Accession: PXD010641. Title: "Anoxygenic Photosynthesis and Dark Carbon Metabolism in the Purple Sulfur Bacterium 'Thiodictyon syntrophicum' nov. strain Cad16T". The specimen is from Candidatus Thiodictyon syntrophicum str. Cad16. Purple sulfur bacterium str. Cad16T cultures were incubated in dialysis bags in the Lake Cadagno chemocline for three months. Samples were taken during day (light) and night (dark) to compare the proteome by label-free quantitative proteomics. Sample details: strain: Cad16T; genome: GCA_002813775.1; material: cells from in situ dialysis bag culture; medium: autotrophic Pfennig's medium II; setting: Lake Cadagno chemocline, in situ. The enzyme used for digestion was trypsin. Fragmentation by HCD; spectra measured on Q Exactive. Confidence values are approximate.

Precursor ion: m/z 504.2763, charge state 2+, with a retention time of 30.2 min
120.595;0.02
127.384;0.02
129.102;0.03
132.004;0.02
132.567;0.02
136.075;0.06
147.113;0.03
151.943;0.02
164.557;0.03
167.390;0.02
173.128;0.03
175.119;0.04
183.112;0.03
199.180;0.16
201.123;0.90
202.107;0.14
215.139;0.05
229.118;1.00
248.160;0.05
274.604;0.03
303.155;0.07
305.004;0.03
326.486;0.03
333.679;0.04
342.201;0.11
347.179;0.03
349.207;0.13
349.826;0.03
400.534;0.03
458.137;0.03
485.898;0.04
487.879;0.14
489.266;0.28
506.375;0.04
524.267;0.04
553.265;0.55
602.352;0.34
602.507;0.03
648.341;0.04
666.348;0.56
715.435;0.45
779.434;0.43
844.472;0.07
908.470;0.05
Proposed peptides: {"VEIIGM(+15.99)TTK": 0.99}
Calculated monoisotopic mass: 1006.5369 Da; Precursor mass error: +1.2 ppm; Intensity explained: 80%; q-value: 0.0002; From protein: Porphobilinogen deaminase (hemC, A0A2K8U619); Protein's organism: Candidatus Thiodictyon; Precursor neutral mass: 1006.538 Da; Order not fixed by the main ion series: G5-M6
Fragment matches:
120.595;0.02 (unknown)
127.384;0.02 (unknown)
129.102;0.03 (y1-H2O)
132.004;0.02 (unknown)
132.567;0.02 (unknown)
136.075;0.06 (unknown)
147.113;0.03 (y1)
151.943;0.02 (unknown)
164.557;0.03 (unknown)
167.390;0.02 (unknown)
173.128;0.03 (unknown)
175.119;0.04 (unknown)
183.112;0.03 (unknown)
199.180;0.16 (unknown)
201.123;0.90 (a2)
202.107;0.14 (unknown)
215.139;0.05 (unknown)
229.118;1.00 (b2)
248.160;0.05 (y2)
274.604;0.03 (unknown)
303.155;0.07 (unknown)
305.004;0.03 (unknown)
326.486;0.03 (unknown)
333.679;0.04 (y6(2+))
342.201;0.11 (b3)
347.179;0.03 (unknown)
349.207;0.13 (y3)
349.826;0.03 (unknown)
400.534;0.03 (unknown)
458.137;0.03 (unknown)
485.898;0.04 (unknown)
487.879;0.14 (unknown)
489.266;0.28 (y5-CH4SO)
506.375;0.04 (unknown)
524.267;0.04 (unknown)
553.265;0.55 (y5)
602.352;0.34 (y6-CH4SO)
602.507;0.03 (unknown)
648.341;0.04 (y6-H2O)
666.348;0.56 (y6)
715.435;0.45 (y7-CH4SO)
779.434;0.43 (y7)
844.472;0.07 (y8-CH4SO)
908.470;0.05 (y8)